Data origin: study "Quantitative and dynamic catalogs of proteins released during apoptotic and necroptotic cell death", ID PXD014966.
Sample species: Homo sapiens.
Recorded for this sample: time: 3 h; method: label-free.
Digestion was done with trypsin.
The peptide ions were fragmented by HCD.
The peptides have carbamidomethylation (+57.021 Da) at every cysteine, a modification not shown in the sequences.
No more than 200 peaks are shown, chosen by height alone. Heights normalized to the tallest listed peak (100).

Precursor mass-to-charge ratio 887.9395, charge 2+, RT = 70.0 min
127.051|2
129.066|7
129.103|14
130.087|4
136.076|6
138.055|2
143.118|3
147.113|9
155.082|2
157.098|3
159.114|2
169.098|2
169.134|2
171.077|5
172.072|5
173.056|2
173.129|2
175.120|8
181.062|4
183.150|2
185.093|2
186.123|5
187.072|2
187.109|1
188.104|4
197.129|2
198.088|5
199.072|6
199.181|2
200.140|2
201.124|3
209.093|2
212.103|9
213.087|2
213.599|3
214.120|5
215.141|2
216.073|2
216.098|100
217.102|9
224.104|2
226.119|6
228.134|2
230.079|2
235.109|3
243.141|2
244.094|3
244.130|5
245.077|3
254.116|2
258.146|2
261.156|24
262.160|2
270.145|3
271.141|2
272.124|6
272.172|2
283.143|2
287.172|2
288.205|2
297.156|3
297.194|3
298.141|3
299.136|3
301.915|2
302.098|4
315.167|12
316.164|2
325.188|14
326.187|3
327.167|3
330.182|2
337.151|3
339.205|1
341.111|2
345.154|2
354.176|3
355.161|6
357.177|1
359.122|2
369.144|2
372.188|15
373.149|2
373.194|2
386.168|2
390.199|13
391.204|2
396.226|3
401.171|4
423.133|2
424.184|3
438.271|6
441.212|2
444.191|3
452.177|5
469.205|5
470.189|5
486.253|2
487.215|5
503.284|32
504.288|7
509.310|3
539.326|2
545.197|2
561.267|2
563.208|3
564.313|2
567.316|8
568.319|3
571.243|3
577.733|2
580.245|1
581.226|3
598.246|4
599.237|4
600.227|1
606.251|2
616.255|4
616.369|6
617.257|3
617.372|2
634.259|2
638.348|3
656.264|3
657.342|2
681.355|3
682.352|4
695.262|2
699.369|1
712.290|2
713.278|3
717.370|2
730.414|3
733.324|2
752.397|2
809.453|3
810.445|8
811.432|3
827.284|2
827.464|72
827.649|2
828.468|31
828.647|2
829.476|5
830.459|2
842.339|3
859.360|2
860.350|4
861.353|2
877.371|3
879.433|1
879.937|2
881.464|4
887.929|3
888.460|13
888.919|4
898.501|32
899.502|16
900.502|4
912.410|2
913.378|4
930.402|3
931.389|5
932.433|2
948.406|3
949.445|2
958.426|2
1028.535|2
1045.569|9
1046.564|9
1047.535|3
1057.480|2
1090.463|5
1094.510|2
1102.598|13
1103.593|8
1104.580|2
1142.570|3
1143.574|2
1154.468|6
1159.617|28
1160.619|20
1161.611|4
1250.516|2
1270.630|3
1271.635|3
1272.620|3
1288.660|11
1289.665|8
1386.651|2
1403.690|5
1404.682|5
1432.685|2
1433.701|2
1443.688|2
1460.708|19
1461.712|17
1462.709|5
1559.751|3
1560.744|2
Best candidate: TNVGDEGGFAPNILENK
Certainty: probable
Mods: none
Elemental formula: C76H119N21O28
Backbone bonds with an ion: 15 of 16
Neutral mass: 1773.864 Da
Peptide ends: one end was not made by the enzyme
Order not fixed by the main ion series: T1-N2
Annotated peaks: 147.113 y1 +K, 261.156 y2 +N, 390.199 y3 +E, 503.284 y4 +L, 616.369 y5 +I, 730.414 y6 +N, 827.464 y7 +P, 898.501 y8 +A, 1045.569 y9 +F, 1102.598 y10 +G, 1159.617 y11 +G, 1288.660 y12 +E, 1403.690 y13 +D, 1460.708 y14 +G, 216.098 b2 +TN, 315.167 b3 +V, 372.188 b4 +G, 487.215 b5 +D, 616.255 b6 +E, 877.371 b9 +GGF, 948.406 b10 +A, 129.103 y1-H2O, 130.087 y1-NH3, 244.130 y2-NH3, 486.253 y4-NH3, 809.453 y7-H2O, 810.445 y7-NH3, 1028.535 y9-NH3, 1271.635 y12-NH3, 1386.651 y13-NH3, 1443.688 y14-NH3, 198.088 b2-H2O, 199.072 b2-NH3, 297.156 b3-H2O, 298.141 b3-NH3, 354.176 b4-H2O, 355.161 b4-NH3, 469.205 b5-H2O, 470.189 b5-NH3, 598.246 b6-H2O, 599.237 b6-NH3, 712.290 b8-H2O, 713.278 b8-NH3, 859.360 b9-H2O, 860.350 b9-NH3, 930.402 b10-H2O, 931.389 b10-NH3, 188.104 a2, 287.172 a3, 157.098 internal-VG, 169.098 internal-AP, 173.056 internal-GD, 186.123 internal-NV-CO, 187.072 internal-EG, 200.140 internal-NI-CO, 212.103 internal-PN, 214.120 internal-NV, 228.134 internal-NI, 244.094 internal-EN, 245.077 internal-DE, 271.141 internal-NVG, 272.124 internal-VGD, 283.143 internal-APN, 302.098 internal-GDE, 316.164 internal-FAP, 325.188 internal-PNI, 357.177 internal-LEN, 359.122 internal-GDEG, 386.168 internal-NVGD, 396.226 internal-APNI, 401.171 internal-VGDE, 438.271 internal-PNIL, 567.316 internal-PNILE, 681.355 internal-PNILEN, 217.102 b2 isotope, 262.160 y2 isotope, 373.194 b4 isotope, 391.204 y3 isotope, 504.288 y4 isotope, 568.319 internal-PNILE isotope, 617.257 b6 isotope, 617.372 y5 isotope, 828.468 y7 isotope, 829.476 y7 2nd isotope, 861.353 b9-NH3 isotope, 899.502 y8 isotope, 900.502 y8 2nd isotope, 1046.564 y9 isotope, 1103.593 y10 isotope, 1160.619 y11 isotope, 1289.665 y12 isotope, 1404.682 y13 isotope, 1461.712 y14 isotope, 1462.709 y14 2nd isotope